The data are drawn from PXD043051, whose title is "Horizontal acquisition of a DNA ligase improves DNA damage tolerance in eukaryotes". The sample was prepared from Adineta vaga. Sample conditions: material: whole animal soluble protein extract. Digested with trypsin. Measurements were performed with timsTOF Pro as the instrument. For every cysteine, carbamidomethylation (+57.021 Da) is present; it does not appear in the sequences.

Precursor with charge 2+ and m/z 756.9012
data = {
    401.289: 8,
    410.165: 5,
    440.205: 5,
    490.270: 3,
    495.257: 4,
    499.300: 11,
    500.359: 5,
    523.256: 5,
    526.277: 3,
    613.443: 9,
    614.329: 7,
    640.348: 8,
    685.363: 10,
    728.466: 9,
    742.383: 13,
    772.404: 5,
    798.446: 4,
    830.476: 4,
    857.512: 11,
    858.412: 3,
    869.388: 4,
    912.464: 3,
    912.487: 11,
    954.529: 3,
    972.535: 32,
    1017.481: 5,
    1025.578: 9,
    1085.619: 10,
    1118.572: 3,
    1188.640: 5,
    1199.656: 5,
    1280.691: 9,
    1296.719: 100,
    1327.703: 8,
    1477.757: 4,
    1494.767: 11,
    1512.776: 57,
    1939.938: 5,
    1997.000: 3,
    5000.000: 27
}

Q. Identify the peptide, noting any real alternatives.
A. {"ESPNIDEDLVLIR": "very high"}

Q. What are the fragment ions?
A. 401.289 y3 | 410.165 b4-H2O | 500.359 y4 | 523.256 b5-H2O | 613.443 y5 | 640.348 y11-NH3++ | 728.466 y6 | 857.512 y7 | 954.529 y8-H2O | 972.535 y8 | 1085.619 y9 | 1199.656 y10 | 1296.719 y11